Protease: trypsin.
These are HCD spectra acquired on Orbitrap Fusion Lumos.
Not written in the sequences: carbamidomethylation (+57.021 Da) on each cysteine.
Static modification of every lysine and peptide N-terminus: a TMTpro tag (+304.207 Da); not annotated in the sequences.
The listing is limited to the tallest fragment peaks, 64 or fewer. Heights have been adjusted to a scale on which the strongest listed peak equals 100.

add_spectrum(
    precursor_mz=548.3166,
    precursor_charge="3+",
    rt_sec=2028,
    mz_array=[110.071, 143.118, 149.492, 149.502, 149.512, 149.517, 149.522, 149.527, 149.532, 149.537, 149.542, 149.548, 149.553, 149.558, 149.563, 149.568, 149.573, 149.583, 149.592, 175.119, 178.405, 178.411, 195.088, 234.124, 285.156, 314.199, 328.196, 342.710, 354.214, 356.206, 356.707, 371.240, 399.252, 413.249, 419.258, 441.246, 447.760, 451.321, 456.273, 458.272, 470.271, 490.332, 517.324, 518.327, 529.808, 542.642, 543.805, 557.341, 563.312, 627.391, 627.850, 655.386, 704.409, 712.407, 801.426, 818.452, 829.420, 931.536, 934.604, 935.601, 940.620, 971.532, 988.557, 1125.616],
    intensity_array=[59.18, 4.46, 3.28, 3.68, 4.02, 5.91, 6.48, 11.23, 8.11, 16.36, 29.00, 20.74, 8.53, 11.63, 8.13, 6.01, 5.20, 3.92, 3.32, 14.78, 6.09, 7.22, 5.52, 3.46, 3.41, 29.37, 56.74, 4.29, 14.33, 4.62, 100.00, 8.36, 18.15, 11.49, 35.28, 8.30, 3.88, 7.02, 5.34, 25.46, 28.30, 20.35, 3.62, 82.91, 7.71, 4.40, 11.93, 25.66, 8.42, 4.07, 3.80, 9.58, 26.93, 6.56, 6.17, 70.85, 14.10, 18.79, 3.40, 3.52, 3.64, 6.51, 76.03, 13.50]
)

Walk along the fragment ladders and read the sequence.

Converting the precursor at m/z 548.3166 (3+) to neutral mass gives 1641.928 Da.

Beginning at water plus a proton (19.018), read the y ions from the C-terminus:
y1 175.119: +156.101 = R
y3 371.240: +196.121 = perhaps P + V (order unknown)
y4 458.272: +87.032 = S
y5 557.341: +99.069 = V
y6 704.409: +147.068 = F
y7 818.452: +114.043 = N
y8 931.536: +113.084 = L/I
y9 988.557: +57.021 = G
y10 1125.616: +137.059 = H
How far from the last y ion to MH+? 517.32 = perhaps G + R, or N + V, after taking off the terminal +304.21 (order unknown)

b series, reading in from the N-terminus, initial value a proton (1.007):
b1 419.258: +418.251 = N with the terminal +304.21
b2 518.327: +99.069 = V
b3 655.386: +137.059 = H
b4 712.407: +57.021 = G

Putting the steps together: NVHGLNFVS[196.121]R. This is not a full sequence. L stands for leucine or isoleucine, which have the same mass.

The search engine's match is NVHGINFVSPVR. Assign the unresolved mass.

PV accounts for the 196.121 gap (calc. 196.121).
Peptide mass: 1641.928 Da (calculated).

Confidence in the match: firm, 99%
Fragment assignments: 356.707 = b4^2; 518.327 = b2; 988.557 = y9; 818.452 = y7; 110.071 = immonium H; 328.196 = b3^2; 419.258 = b1; 470.271 = b6^2; 704.409 = y6; 557.341 = y5; 458.272 = y4; 490.332 = a2; 931.536 = y8; 175.119 = y1; 354.214 = y3-17; 1125.616 = y10; 543.805 = b7^2; 413.249 = b5^2; 655.386 = b3; 563.312 = y10^2; 371.240 = y3; 441.246 = y4-17; 712.407 = b4; 971.532 = y9-17; 801.426 = y7-17; 195.088 = internal HG; 542.642 = prec-17^3; 627.391 = a3; 627.850 = b9-18^2; 285.156 = internal GIN